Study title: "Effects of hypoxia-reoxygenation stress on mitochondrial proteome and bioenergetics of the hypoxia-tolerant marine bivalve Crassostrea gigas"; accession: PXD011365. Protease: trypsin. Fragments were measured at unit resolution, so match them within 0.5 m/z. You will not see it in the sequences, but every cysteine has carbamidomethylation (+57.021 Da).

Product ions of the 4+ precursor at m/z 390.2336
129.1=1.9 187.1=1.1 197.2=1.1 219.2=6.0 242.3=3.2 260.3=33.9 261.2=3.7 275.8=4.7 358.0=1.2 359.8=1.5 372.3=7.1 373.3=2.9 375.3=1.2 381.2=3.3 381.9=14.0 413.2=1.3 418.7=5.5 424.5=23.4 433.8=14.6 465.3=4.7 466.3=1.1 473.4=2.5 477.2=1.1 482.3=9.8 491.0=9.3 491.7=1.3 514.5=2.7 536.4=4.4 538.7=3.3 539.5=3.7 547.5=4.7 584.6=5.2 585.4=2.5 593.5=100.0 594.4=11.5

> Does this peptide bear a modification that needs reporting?
The answer is no.

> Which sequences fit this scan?
IHTLIEHLNNILK
Confidence: high, 99%

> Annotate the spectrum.
260.3 -> y2+, 491.0 -> y8++, 547.5 -> y9++, 465.3 -> b4+, 536.4 -> b9++, 593.5 -> b10++, 433.8 -> b11+++, 242.3 -> y2-H2O+, 466.3 -> b4+ isotope